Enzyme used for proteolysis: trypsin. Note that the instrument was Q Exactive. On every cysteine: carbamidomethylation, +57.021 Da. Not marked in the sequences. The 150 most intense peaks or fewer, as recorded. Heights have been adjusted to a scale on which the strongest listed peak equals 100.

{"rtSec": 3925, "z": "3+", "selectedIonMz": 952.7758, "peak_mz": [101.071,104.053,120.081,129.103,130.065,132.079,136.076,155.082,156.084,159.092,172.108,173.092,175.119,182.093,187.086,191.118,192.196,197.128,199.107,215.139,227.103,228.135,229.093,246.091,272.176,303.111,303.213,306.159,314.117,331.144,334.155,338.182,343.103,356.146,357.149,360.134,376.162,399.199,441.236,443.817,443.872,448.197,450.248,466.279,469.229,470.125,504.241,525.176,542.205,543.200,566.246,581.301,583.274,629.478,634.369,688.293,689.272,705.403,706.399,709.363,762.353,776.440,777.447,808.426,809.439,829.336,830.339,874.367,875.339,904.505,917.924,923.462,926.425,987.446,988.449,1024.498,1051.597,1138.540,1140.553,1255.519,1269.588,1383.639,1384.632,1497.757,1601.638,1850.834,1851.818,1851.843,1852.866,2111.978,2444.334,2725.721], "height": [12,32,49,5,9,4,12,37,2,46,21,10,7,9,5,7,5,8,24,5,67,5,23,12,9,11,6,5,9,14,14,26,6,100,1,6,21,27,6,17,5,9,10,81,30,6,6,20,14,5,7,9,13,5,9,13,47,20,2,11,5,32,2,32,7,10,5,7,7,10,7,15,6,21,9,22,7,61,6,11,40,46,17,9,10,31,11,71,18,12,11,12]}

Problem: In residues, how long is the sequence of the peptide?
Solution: 23 residues in total.

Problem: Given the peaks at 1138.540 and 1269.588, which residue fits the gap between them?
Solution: The interval measures 131.048 and matches methionine (M), residue mass 131.040.

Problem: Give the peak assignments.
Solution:
101.07 a1
104.05 immonium M
120.08 immonium F
129.10 y1-H2O
136.08 immonium Y
159.09 immonium W
172.11 a2
182.09 b2-H2O
199.11 internal-PE-CO
227.10 internal-PE
228.14 internal-IN
229.09 internal-NN
246.09 internal-MN
303.21 y2
306.16 internal-FW-CO
314.12 b3-NH3
331.14 b3
334.16 internal-FW
356.15 internal-PEE
357.15 internal-PEE iso1
360.13 internal-MNN
376.16 internal-NNF
448.20 internal-NFW
466.28 y3
469.23 internal-IPEE
504.24 y8-NH3^2
542.21 b5-NH3
581.30 y4
583.27 internal-PEEIN
688.29 b6-H2O
689.27 b6-NH3
709.36 y5
808.43 y6
874.37 b7-H2O
875.34 b7-NH3
917.92 y15-NH3^2
923.46 y7
926.43 y15^2
987.45 b8-H2O
988.45 b8-H2O iso1
1024.50 y8
1138.54 y9
1140.55 y18-H2O^2
1269.59 y10
1383.64 y11
1384.63 y11 iso1
1851.84 y15

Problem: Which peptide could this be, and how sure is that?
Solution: QAMNNFWIPEEINMNTDVQDYRK, 0.99

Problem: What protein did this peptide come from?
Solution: Ribonucleoside-diphosphate reductase subunit beta (nrdB, A0A0B7GXB1, Treponema phagedenis), residues 52 to 74 (not unique: other genes encoding it, 1).